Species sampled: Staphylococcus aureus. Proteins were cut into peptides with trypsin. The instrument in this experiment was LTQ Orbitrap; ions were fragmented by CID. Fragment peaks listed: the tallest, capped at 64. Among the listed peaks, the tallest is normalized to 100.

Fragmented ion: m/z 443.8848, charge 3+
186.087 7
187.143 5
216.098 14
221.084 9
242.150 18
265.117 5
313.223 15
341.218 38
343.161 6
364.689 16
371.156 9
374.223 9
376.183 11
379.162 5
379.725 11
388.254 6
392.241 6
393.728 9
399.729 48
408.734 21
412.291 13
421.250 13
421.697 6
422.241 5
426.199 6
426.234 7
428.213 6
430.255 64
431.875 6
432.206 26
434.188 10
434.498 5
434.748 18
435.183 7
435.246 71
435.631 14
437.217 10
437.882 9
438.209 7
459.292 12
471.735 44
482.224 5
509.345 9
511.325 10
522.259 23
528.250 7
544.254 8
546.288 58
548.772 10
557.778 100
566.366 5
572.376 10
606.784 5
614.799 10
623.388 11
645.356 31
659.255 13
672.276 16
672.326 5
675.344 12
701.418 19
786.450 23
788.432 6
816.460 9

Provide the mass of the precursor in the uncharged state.
The expression (m/z − 1.00728) × 3 evaluates to 1328.633 Da.

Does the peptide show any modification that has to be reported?
Negative.

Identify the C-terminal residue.
R (arginine).

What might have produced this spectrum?
TNATVDSLTDHR [98%]

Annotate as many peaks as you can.
y4 (528.250) | y6²⁺ (364.689) | y8²⁺ (471.735) | y9²⁺ (522.259) | y10²⁺ (557.778) | y11²⁺ (614.799) | b2 (216.098) | y10-H2O²⁺ (548.772) | b4-NH3 (371.156) | prec-H2O³⁺ (437.882) | prec-NH3³⁺ (438.209)